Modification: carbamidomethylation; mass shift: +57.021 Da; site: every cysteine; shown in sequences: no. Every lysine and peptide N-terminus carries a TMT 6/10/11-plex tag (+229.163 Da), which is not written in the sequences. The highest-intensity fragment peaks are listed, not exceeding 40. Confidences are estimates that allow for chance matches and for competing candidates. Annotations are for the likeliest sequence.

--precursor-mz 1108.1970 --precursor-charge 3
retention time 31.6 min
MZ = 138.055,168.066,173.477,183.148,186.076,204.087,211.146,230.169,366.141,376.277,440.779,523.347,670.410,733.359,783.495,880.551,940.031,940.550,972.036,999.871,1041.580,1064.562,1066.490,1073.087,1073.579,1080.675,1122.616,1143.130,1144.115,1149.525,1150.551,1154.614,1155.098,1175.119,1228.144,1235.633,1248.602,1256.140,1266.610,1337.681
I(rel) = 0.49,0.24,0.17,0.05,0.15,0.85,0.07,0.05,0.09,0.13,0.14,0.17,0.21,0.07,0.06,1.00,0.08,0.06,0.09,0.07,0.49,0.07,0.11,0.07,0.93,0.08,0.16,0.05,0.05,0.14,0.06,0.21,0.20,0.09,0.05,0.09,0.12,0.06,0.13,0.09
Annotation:
mz,ion
138.055,HexNAc fragment oxonium
168.066,HexNAc-2H2O oxonium
183.148,int. PL-28
186.076,HexNAc-H2O oxonium
204.087,HexNAc oxonium
211.146,int. PL
230.169,tag ion
366.141,HexHexNAc oxonium
376.277,y1
440.779,y5^2+
523.347,y2
670.410,y3
783.495,y4
880.551,y5
972.036,Y0^2+
1073.579,Y1^2+
1080.675,y7
1175.119,Y2^2+
1256.140,Y3^2+
Sequences that fit:
1. ANDSM[Oxidation]VTVPLFFK with an N-glycan of about 1379 Da, composition not settled, taking the precursor as the M+1 isotope peak	0.90
Measured neutral mass: 3321.569 Da

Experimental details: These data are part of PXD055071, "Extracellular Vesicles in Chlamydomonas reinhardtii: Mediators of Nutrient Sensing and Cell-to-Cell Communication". Sampled organism(s): Chlamydomonas reinhardtii. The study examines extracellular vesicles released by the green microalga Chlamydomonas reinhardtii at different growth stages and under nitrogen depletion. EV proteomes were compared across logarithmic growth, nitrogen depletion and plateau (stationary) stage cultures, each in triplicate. Sample details: material: extracellular vesicles from culture medium. Proteins were proteolysed with trypsin. Acquisition details: instrument Orbitrap Fusion, fragmentation HCD.